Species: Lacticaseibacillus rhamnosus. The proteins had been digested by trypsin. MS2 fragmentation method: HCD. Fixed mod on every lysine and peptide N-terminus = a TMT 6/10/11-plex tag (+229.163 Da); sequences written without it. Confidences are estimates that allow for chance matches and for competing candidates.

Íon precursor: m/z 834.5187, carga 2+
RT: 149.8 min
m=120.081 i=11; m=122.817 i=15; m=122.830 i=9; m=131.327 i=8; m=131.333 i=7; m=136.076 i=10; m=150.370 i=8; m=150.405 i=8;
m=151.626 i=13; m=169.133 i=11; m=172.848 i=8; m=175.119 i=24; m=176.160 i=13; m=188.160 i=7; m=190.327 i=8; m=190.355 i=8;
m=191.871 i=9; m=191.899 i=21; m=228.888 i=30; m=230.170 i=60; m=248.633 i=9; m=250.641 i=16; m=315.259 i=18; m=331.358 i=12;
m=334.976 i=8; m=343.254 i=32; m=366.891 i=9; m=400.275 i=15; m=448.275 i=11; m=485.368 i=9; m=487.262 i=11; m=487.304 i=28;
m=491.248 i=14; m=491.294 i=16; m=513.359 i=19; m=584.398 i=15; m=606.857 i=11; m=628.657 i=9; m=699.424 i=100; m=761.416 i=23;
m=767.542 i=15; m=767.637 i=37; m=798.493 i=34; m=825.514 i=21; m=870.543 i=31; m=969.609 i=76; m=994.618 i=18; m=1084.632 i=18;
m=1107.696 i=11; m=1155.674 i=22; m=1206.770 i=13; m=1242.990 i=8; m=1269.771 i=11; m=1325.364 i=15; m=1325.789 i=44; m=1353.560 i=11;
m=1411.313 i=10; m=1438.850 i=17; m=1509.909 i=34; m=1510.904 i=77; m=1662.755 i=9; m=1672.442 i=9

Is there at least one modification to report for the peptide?
None.

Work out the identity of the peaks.
b5 = 699.424 | y9 = 969.609 | intact tag = 230.170 | y13 = 1325.789 | b6 = 798.493 | b1 = 343.254 | y8 = 870.543 | y1 = 175.119 | y11 = 1155.674 | parent-H2O^2 = 825.514 | b3 = 513.359 | a1 = 315.259 | b8 = 994.618 | y10 = 1084.632 | b2 = 400.275 | b4 = 584.398 | b10 = 1206.770 | b9 = 1107.696 | a3 = 485.368

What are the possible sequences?
  LGLADVPVLVSLSR (secure)

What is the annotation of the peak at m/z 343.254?
The ion at m/z 343.254 is b1, corresponding to the first residue (L), charge 1+.